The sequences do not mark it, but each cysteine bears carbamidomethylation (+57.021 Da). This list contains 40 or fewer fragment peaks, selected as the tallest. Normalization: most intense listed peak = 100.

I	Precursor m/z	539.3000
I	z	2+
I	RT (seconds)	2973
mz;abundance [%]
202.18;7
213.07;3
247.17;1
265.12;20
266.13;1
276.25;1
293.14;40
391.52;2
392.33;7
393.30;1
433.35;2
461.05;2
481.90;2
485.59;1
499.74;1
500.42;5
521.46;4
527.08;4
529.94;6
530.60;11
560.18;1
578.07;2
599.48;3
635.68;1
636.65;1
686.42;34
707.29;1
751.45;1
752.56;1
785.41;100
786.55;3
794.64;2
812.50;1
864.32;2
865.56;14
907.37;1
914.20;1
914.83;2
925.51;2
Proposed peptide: YEVSVYALK[Label:13C(6)], very high
Molecular formula: C45[13C]6H78N10O15; Error: +0.5 ppm; Bonds covered: 5 of 8; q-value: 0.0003; Organism: Mus musculus; Precursor neutral mass: 1076.585 Da; Order not shown by the fragments: Y1-E2, Y6-L8
Fragment ions: a2 at 265.12, b2 at 293.14, b3 at 392.33, b3 iso1 at 393.30, y4 at 500.42, prec-H2O++ at 530.60, b5 at 578.07, y5 at 599.48, y6 at 686.42, y7 at 785.41, y7 iso1 at 786.55, b8 at 925.51

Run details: Biological source: Mus musculus. Experimental condition: strain: TtT/GF; material: cultured cells; silac mix: vehicle (light) and TGFβ (heavy); fraction: fraction 10. The enzyme used for digestion was trypsin. The instrument used was LTQ Orbitrap. Fragments were measured at unit resolution, so match them within 0.5 m/z.